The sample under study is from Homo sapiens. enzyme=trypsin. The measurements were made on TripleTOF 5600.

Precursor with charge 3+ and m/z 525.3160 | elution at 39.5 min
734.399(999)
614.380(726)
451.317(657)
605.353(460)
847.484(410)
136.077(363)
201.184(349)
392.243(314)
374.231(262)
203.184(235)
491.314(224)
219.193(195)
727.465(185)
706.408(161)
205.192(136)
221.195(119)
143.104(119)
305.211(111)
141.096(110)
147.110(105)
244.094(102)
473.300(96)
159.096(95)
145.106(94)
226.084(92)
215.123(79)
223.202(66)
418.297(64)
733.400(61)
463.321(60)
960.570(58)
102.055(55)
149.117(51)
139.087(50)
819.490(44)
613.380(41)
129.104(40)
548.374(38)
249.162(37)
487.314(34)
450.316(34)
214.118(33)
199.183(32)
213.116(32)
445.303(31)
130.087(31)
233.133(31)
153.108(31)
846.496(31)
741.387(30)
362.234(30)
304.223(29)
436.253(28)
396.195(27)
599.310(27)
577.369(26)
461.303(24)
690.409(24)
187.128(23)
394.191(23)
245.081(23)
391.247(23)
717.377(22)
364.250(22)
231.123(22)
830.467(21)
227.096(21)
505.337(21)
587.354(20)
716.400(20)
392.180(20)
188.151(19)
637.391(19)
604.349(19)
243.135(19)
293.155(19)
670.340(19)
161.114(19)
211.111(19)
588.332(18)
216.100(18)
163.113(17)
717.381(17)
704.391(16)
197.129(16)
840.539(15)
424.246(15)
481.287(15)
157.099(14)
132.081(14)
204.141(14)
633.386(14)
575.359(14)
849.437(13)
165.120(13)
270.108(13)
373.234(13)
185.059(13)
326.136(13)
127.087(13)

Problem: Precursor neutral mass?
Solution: 1572.926 Da, i.e. (m/z − 1.00728) × 3.

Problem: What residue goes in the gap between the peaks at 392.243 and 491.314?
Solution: Taking the difference yields 99.071, in agreement with valine (V), residue mass 99.068.

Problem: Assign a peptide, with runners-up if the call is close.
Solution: {"[+304.2054]-SVNELIYK[+304.2054]": 0.99}

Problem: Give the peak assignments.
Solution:
- b4+, 734.399
- y2+, 614.380
- y1+, 451.317
- b3+, 605.353
- b5+, 847.484
- imm. Y, 136.077
- b1+, 392.243
- b2+, 491.314
- y3+, 727.465
- intact tag, 305.211
- internal-NE, 244.094
- b2-H2O+, 473.300
- internal-NE-H2O, 226.084
- a2+, 463.321
- b6+, 960.570
- imm. E, 102.055
- a5+, 819.490
- internal-VN, 214.118
- a3+, 577.369
- b4-NH3+, 717.377
- a1+, 364.250
- b5-NH3+, 830.467
- b3-H2O+, 587.354
- b4-H2O+, 716.400
- internal-EL, 243.135
- b3-NH3+, 588.332
- internal-NE-CO, 216.100
- y4+, 840.539